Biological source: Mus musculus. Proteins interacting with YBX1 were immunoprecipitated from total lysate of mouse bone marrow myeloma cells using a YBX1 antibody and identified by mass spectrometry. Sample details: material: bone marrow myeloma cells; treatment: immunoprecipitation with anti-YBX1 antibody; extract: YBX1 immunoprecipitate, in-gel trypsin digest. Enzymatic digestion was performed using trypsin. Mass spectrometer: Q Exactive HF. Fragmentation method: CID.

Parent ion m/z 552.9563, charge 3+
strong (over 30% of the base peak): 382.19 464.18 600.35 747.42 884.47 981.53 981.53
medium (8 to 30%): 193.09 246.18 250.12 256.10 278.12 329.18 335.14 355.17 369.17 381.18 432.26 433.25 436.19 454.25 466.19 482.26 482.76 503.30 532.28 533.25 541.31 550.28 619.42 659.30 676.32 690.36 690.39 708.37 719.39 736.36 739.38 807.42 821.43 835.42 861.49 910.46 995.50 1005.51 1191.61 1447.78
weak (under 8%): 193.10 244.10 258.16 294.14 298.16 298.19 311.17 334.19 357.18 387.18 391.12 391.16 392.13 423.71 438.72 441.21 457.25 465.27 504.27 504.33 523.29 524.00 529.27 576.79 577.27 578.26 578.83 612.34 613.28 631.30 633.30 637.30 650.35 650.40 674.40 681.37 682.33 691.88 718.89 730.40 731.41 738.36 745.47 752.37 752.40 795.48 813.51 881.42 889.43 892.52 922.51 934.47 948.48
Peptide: [+57.0215]-YGGELVPHFPAWVK [0.85]
PTMs: carbamidomethylation on the N-terminus
Formula: C81H113N19O19
Monoisotopic mass: 1655.8460 Da
Error: +0.6 ppm
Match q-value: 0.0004
Organism: Mus musculus
Neutral mass: 1655.847 Da
Assigned peaks:
- a1, 193.10
- y2, 246.18
- a2, 250.12
- VPH internal, 334.19
- b3, 335.14
- PAW internal, 355.17
- GGEL internal, 357.18
- PHF internal, 382.19
- y3, 432.26
- a4, 436.19
- PAWV internal, 454.25
- b4, 464.18
- y8-NH3(2+), 482.76
- y4, 503.30
- y9-NH3(2+), 532.28
- PHFPA internal, 550.28
- b5, 577.27
- y5, 600.35
- b6, 676.32
- y12-H2O(2+), 681.37
- y12(2+), 690.39
- y13(2+), 718.89
- y6-NH3, 730.40
- y6, 747.42
- y7, 884.47
- b8, 910.46
- y8, 981.53